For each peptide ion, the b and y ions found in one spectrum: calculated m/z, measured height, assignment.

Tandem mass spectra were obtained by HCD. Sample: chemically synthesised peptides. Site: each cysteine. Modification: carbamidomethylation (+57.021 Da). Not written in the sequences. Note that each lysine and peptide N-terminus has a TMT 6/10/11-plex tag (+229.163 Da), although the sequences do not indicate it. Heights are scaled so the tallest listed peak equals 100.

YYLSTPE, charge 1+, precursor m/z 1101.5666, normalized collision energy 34
245.113(18%) = y2
346.161(2%) = y3
393.234(73%) = b1
556.297(100%) = b2
669.381(75%) = b3
756.413(87%) = b4
857.461(42%) = b5

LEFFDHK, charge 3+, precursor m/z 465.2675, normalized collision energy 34
257.171(81%) = y2²⁺
314.684(18%) = y3²⁺
343.254(16%) = b1
376.276(100%) = y1
388.219(6%) = y4²⁺
461.753(7%) = y5²⁺
472.297(71%) = b2
509.763(10%) = b6²⁺
513.335(58%) = y2
526.274(3%) = y6²⁺
619.365(76%) = b3
628.362(30%) = y3
766.434(16%) = b4
775.430(7%) = y4
881.461(73%) = b5
922.498(2%) = y5

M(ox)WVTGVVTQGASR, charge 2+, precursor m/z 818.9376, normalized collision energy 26
175.119(25%) = y1
377.206(75%) = b1
563.285(50%) = b2
619.316(25%) = y6
662.353(50%) = b3
718.384(25%) = y7
763.401(25%) = b4
874.474(75%) = y9
919.491(25%) = b6
975.522(100%) = y10
1018.559(25%) = b7
1074.590(75%) = y11
1260.670(100%) = y12

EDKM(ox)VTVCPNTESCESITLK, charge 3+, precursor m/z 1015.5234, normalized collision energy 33
359.213(11%) = b1
376.276(100%) = y1
474.240(36%) = b2
489.360(41%) = y2
489.770(7%) = b4²⁺
539.304(22%) = b5²⁺
589.828(33%) = b6²⁺
590.407(94%) = y3
639.362(45%) = b7²⁺
703.492(27%) = y4
719.378(94%) = b8²⁺
790.524(56%) = y5
804.411(30%) = y12²⁺
824.926(32%) = b10²⁺
875.449(19%) = b11²⁺
884.426(15%) = y13²⁺
919.566(25%) = y6
939.971(28%) = b12²⁺
978.533(7%) = b4
1079.597(29%) = y7
1128.023(8%) = b15²⁺
1166.629(47%) = y8
1171.539(12%) = b16²⁺
1178.649(12%) = b6
1277.718(14%) = b7
1295.671(19%) = y9
1437.748(11%) = b8
1607.815(13%) = y12

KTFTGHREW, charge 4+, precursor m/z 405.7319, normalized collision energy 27
205.097(8%) = y1
294.218(11%) = b1²⁺
314.154(33%) = y4²⁺
342.664(11%) = y5²⁺
344.742(72%) = b2²⁺
377.562(4%) = b6³⁺
393.188(5%) = y6²⁺
418.276(82%) = b3²⁺
429.596(21%) = b7³⁺
468.800(30%) = b4²⁺
472.610(37%) = b8³⁺
490.241(51%) = y3
497.310(100%) = b5²⁺
565.840(7%) = b6²⁺
627.300(46%) = y4
684.321(53%) = y5
785.369(15%) = y6

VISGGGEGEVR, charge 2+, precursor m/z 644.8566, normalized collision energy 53
175.119(100%) = y1
274.187(67%) = y2
329.239(77%) = b1
403.230(2%) = y3
442.323(25%) = b2
460.251(17%) = y4
529.355(10%) = b3
586.376(8%) = b4
643.398(11%) = b5
700.419(17%) = b6
703.337(2%) = y7
760.358(3%) = y8
829.462(6%) = b7
847.390(5%) = y9
886.483(4%) = b8

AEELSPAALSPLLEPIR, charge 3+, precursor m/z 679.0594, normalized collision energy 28
385.256(13%) = y3
419.263(30%) = y7²⁺
462.779(8%) = y8²⁺
514.298(8%) = y4
559.292(6%) = b3
627.382(10%) = y5
638.885(9%) = y12²⁺
672.377(17%) = b4
740.466(10%) = y6
759.409(43%) = b5
837.519(100%) = y7
924.551(40%) = y8
927.498(14%) = b7
998.536(32%) = b8
1037.635(12%) = y9
1111.620(7%) = b9
1179.710(5%) = y11
1198.652(11%) = b10

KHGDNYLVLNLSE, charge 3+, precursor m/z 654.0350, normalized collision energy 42
148.060(18%) = y1
235.092(21%) = y2
294.218(2%) = b1²⁺
362.747(5%) = b2²⁺
391.258(2%) = b3²⁺
448.771(38%) = b4²⁺
505.793(57%) = b5²⁺
587.324(100%) = b6²⁺
587.428(6%) = b1
643.867(66%) = b7²⁺
693.401(21%) = b8²⁺
749.943(2%) = b9²⁺
806.964(1%) = b10²⁺
896.535(1%) = b4
1010.578(1%) = b5
1173.642(1%) = b6

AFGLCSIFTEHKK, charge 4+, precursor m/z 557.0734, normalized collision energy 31
290.869(3%) = y3³⁺
301.207(2%) = b1
367.270(6%) = y2²⁺
367.566(5%) = y5³⁺
376.276(12%) = y1
416.589(15%) = y6³⁺
435.800(17%) = y3²⁺
448.276(2%) = b2
454.283(5%) = y7³⁺
483.294(2%) = y8³⁺
500.321(17%) = y4²⁺
505.297(19%) = b3
550.845(48%) = y5²⁺
618.381(23%) = b4
624.379(100%) = y6²⁺
680.921(15%) = y7²⁺
724.437(23%) = y8²⁺
778.412(9%) = b5
804.453(6%) = y9²⁺
865.444(25%) = b6
978.528(8%) = b7

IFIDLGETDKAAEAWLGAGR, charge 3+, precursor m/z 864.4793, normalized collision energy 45
175.119(37%) = y1
232.140(9%) = y2
303.178(8%) = y3
343.254(100%) = b1
360.199(26%) = y4
473.283(21%) = y5
490.323(63%) = b2
501.262(2%) = y10²⁺
603.407(17%) = b3
659.362(14%) = y6
679.891(13%) = y11²⁺
718.434(78%) = b4
730.399(39%) = y7
795.961(5%) = b10²⁺
831.518(14%) = b5
859.442(10%) = y8
866.998(3%) = b12²⁺
880.960(2%) = y15²⁺
888.539(10%) = b6
930.479(14%) = y9
931.519(13%) = b13²⁺
937.502(1%) = y16²⁺
967.038(2%) = b14²⁺
1001.516(15%) = y10
1017.582(7%) = b7
1118.630(1%) = b8
1233.656(10%) = b9
1358.774(6%) = y11